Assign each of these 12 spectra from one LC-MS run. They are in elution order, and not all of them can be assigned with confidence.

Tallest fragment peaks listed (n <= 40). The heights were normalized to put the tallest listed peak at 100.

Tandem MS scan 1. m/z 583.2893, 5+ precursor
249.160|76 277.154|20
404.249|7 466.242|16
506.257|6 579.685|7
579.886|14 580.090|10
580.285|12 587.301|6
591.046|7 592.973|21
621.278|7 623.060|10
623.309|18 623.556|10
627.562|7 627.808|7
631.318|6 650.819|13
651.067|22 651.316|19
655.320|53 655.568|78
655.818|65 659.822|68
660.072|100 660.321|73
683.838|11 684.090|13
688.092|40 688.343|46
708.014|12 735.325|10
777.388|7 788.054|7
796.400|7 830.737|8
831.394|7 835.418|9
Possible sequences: {"YLEEQKTEN(deam)GKDKEQKQTNTDKEK": 0.75, "YLEEQ(deam)KTENGKDKEQKQTNTDKEK": 0.10}
Organism: Homo sapiens; Neutral mass: 2911.410 Da
Peak annotations (best match): 249.16 a2, 277.15 b2, 404.25 y3, 579.69 precursor-H2O^5, 579.89 precursor-NH3^5, 580.09 precursor-NH3^5 isotope, 580.29 precursor-NH3^5 2nd isotope, 592.97 y15+++, 631.32 y16+++, 708.01 y18+++, 796.40 y13++, 835.42 y7

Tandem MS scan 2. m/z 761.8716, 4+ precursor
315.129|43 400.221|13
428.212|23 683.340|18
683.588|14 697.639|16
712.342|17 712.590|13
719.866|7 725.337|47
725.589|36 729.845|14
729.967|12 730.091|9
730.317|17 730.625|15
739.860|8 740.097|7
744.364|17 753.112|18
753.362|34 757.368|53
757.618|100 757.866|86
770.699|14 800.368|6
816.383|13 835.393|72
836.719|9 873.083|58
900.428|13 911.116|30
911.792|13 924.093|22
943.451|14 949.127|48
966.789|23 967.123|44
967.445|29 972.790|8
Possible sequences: {"AQDIIGHHQSEDRETSDRAHDENKKK": 0.90}
Chemical formula: C123H198N44O47; Monoisotopic mass: 3043.4456 Da; Bonds covered: 10 of 25; Organism: Homo sapiens; Neutral mass: 3043.457 Da; Order taken from the database: A1-Q2, H8-R13, E14-D21, E22-K24
Peak annotations: 315.13 b3, 400.22 a4, 428.21 b4, 683.34 y23++++, 683.59 y23++++ isotope, 744.36 b13++, 757.37 precursor-H2O++++, 757.62 precursor-NH3++++, 757.87 precursor-NH3++++ isotope, 770.70 y19+++, 800.37 b21+++, 816.38 y20+++, 835.39 y21+++, 873.08 y22+++, 924.09 b24+++, 949.13 y24+++, 966.79 b25+++, 967.12 b25+++ isotope

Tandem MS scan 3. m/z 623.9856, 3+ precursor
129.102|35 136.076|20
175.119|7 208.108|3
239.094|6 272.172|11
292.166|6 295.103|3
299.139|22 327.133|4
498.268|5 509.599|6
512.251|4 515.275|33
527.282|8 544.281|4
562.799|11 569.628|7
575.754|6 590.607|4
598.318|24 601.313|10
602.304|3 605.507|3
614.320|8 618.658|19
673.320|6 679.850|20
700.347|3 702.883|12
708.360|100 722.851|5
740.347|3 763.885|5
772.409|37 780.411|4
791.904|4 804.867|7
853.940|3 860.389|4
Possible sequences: {"YYKGYAAGAQPRPSANR": 0.99}
Chemical formula: C83H124N26O24; Monoisotopic mass: 1868.9282 Da; Bonds covered: 9 of 16; Organism: Homo sapiens; Neutral mass: 1868.935 Da; Order taken from the database: G8-R12, P13-N16
Peak annotations: 136.08 immonium Y, 175.12 y1, 292.17 internal YK, 299.14 a2, 327.13 b2, 512.25 b4, 515.28 y15+++, 527.28 y10++, 544.28 y5, 562.80 y11++, 569.63 y16+++, 598.32 y12++, 679.85 y13++, 708.36 y14++, 772.41 y15++, 780.41 y7-NH3, 853.94 y16++

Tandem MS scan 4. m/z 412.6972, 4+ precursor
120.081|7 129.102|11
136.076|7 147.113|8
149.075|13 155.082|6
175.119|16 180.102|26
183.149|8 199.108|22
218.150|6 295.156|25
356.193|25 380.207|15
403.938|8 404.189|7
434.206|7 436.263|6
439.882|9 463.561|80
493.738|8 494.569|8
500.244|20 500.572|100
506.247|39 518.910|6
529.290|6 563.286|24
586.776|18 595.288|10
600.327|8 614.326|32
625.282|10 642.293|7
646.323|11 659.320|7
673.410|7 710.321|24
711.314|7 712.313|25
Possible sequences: {"MQAQWEREERER": 0.98}
Chemical formula: C67H106N24O23S; Monoisotopic mass: 1646.7583 Da; Bonds covered: 6 of 11; Organism: Homo sapiens; Neutral mass: 1646.760 Da; Order taken from the database: W5-E8, E9-E11
Peak annotations: 175.12 y1, 295.16 y4++, 439.88 y9+++, 463.56 y10+++, 493.74 y7-NH3++, 506.25 y11+++, 586.78 y8-NH3++, 595.29 y8++, 659.32 y9++

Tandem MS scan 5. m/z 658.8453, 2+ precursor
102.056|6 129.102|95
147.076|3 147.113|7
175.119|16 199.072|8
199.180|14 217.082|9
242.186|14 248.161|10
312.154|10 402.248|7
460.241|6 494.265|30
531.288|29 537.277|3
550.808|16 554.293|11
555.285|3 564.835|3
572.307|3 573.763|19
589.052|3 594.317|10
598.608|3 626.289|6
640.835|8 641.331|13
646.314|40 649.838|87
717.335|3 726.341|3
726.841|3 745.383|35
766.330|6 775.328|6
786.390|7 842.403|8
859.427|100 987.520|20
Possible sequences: {"ESLKNVDENIR": 0.99}
Chemical formula: C54H93N17O21; Monoisotopic mass: 1315.6732 Da; Bonds covered: 9 of 10; Organism: Homo sapiens; Neutral mass: 1315.676 Da; Order taken from the database: N9-I10
Peak annotations: 102.06 a1, 175.12 y1, 199.07 b2-H2O, 217.08 b2, 242.19 internal LK, 312.15 b3-H2O, 402.25 y3, 494.27 y8++, 531.29 y4, 550.81 y9++, 554.29 b5-H2O, 572.31 b5, 594.32 y10++, 646.31 y5, 649.84 precursor-H2O++, 745.38 y6, 842.40 y7-NH3, 859.43 y7, 987.52 y8

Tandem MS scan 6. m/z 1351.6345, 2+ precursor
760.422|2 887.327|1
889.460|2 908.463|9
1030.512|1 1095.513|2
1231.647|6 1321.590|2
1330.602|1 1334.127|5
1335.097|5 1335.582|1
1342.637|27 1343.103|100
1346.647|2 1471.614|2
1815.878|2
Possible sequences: {"QQQEEEDLNLEDRGEETVLGGGTR": 0.90}
Chemical formula: C108H176N34O47; Monoisotopic mass: 2701.2427 Da; Bonds covered: 6 of 23; Organism: Homo sapiens; Neutral mass: 2701.254 Da; Order taken from the database: Q1-E5, E6-D7, L8-E11, R13-E15, T17-R24
Peak annotations: 760.42 y8, 887.33 b7, 889.46 y9, 908.46 y17++, 1030.51 y19++, 1231.65 y12, 1342.64 precursor-H2O++, 1343.10 precursor-NH3++, 1346.65 y13, 1471.61 b12, 1815.88 y17

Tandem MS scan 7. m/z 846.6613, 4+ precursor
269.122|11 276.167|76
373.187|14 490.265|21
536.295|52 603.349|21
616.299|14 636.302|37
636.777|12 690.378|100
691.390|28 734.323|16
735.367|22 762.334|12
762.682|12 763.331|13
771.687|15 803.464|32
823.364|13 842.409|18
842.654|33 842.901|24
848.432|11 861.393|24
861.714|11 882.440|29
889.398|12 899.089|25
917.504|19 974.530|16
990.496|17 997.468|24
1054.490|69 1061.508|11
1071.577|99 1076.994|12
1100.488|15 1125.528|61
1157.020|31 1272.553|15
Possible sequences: {"IDM(ox)DSKFENSNKDLKEELC(cam)PGNLSLVDTR": 0.90}
Chemical formula: C141H231N39O53S2; Monoisotopic mass: 3382.6021 Da; Bonds covered: 9 of 28; Organism: Homo sapiens; Neutral mass: 3382.616 Da; Order taken from the database: I1-L18, V26-D27, T28-R29
Peak annotations: 269.12 internal PGN, 276.17 y2, 373.19 y3-H2O, 490.27 y4, 536.30 y10++, 603.35 y5, 616.30 y11++, 690.38 y6, 771.69 b19+++, 803.46 y7, 842.41 precursor-NH3++++, 842.65 precursor-NH3++++ isotope, 842.90 precursor-NH3++++ 2nd isotope, 917.50 y8, 974.53 y9, 1071.58 y10, 1076.99 b18++, 1157.02 b19++

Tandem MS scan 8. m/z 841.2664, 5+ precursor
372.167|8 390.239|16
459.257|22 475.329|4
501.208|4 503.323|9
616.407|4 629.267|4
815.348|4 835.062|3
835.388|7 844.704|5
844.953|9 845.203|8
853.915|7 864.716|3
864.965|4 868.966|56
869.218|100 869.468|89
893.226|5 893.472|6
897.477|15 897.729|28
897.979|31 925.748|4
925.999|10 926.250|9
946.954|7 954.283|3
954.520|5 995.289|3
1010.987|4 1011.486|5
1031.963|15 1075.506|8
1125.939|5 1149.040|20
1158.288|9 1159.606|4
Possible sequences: {"LLYILNPPETQVEKEQITGQIDKSTVKPKPQLSHSSR": 0.60}
Neutral mass: 4201.296 Da
Peak annotations: 390.24 b3, 475.33 a4, 503.32 b4, 616.41 b5, 893.47 y8-H2O, 1125.94 y30+++, 1158.29 y31+++

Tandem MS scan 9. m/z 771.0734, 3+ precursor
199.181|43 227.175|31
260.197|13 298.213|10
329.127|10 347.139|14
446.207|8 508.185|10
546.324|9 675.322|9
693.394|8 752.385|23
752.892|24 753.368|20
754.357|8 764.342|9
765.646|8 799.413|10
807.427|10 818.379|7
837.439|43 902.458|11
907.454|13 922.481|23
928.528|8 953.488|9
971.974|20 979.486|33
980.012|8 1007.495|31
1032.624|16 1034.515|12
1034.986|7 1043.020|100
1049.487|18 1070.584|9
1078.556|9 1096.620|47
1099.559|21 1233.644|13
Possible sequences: {"ILAAETDRLSYVGN(deam)NFGTGALK": 0.85, "ILAAETDRLSYVGNN(deam)FGTGALK": 0.10}
Chemical formula: C102H163N27O34; Monoisotopic mass: 2310.1856 Da; Bonds covered: 13 of 21; Organism: Homo sapiens; Neutral mass: 2310.198 Da; Order taken from the database: T6-D7, R8-S10, G13-N14, G17-A20, L21-K22
Peak annotations (best match): 199.18 a2, 227.18 b2, 260.20 y2, 298.21 b3, 546.32 y6, 693.39 y7, 752.89 b14++, 799.41 y15++, 807.43 y8, 907.45 y17++, 953.49 b18-H2O++, 971.97 y18++, 979.49 y10, 1007.50 y19++, 1034.52 y20-NH3++, 1043.02 y20++, 1070.58 b10, 1078.56 y11, 1099.56 y21++, 1233.64 b11

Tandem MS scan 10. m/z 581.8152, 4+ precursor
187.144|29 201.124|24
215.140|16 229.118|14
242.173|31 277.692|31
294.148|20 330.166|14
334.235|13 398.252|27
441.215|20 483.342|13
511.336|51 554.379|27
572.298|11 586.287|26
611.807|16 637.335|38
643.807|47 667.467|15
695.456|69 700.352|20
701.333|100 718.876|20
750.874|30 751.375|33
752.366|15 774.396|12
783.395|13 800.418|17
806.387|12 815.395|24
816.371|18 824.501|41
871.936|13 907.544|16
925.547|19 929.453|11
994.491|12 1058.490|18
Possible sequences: {"LRQLALETIDINKDPYFM(ox)K": 0.99}
Chemical formula: C105H170N26O31S; Monoisotopic mass: 2323.2246 Da; Bonds covered: 11 of 18; Organism: Homo sapiens; Neutral mass: 2323.232 Da; Order taken from the database: L1-Q3, D10-I11, N12-D14, P15-Y16, M18-K19
Peak annotations: 187.14 internal TI-CO, 201.12 internal ID-CO, 215.14 internal TI, 229.12 internal ID, 294.15 y2, 330.17 internal TID, 398.25 b3, 441.22 y3, 483.34 a4, 511.34 b4, 611.81 y10-CH4SO++, 637.34 y5-CH4SO, 643.81 y10++, 695.46 b6, 700.35 y11++, 701.33 y5, 718.88 y12-CH4SO++, 750.87 y12++, 751.38 y12++ isotope, 752.37 y6-CH4SO, 783.40 y13-CH4SO++, 806.39 y13-H2O++, 815.40 y13++, 824.50 b7, 871.94 y14++, 907.54 b8-H2O, 925.55 b8, 1058.49 y8

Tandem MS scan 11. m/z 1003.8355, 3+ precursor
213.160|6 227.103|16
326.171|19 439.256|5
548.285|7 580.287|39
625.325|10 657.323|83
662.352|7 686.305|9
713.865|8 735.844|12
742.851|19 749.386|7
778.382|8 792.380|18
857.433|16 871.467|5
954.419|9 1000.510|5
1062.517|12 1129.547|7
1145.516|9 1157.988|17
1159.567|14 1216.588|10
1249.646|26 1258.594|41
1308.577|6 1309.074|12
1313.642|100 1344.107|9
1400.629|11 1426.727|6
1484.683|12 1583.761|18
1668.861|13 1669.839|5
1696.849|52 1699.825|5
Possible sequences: {"IPRFEEVEEEPEVIPGPPSESPGM(ox)LTK": 0.90}
Chemical formula: C133H209N31O46S; Monoisotopic mass: 3008.4689 Da; Bonds covered: 12 of 26; Organism: Homo sapiens; Neutral mass: 3008.485 Da; Order taken from the database: I1-V7, P11-E12, P18-E20, P22-K27
Peak annotations: 213.16 internal VI, 227.10 internal EP, 326.17 internal PEV, 439.26 internal PEVI, 548.29 y11-CH4SO++, 580.29 y11++, 625.33 y13-CH4SO++, 657.32 y13++, 662.35 y6, 713.87 y14++, 742.85 b12++, 749.39 y7, 792.38 b13++, 871.47 b7, 1000.51 b8, 1062.52 y10, 1129.55 b9, 1159.57 y11, 1216.59 y12, 1249.65 y13-CH4SO, 1258.59 b10, 1313.64 y13, 1426.73 y14, 1484.68 b12, 1583.76 b13, 1696.85 b14

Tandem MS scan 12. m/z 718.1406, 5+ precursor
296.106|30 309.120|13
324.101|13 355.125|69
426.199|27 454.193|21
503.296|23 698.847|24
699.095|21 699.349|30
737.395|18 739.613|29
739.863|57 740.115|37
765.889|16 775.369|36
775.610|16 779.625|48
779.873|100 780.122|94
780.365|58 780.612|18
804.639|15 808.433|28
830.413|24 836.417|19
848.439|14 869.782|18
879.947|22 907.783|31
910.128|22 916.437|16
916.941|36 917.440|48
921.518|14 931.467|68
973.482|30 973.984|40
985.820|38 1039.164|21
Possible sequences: {"EAGDVC(cam)YADVYRDGTGVVEFVRKEDM(ox)TYAVR": 0.90}
Chemical formula: C154H236N42O53S2; Monoisotopic mass: 3585.6504 Da; Bonds covered: 8 of 30; Organism: Homo sapiens; Neutral mass: 3585.667 Da; Order taken from the database: E1-V5, D9-V10, Y11-V17, F20-R31
Peak annotations: 355.13 b4-H2O, 454.19 b5-H2O, 765.89 y12++, 830.41 y13++, 836.42 y21+++, 879.95 y14++, 907.78 y23+++, 931.47 y24+++, 985.82 y25+++, 1039.16 y26+++

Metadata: The sample material stems from Homo sapiens. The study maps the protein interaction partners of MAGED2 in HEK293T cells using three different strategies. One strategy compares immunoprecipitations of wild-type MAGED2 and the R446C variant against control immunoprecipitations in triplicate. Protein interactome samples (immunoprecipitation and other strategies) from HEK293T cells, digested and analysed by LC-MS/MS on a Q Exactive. Conditions of this sample: strain: HEK293T; material: cells. Protease used: trypsin. Fragmentation used: HCD.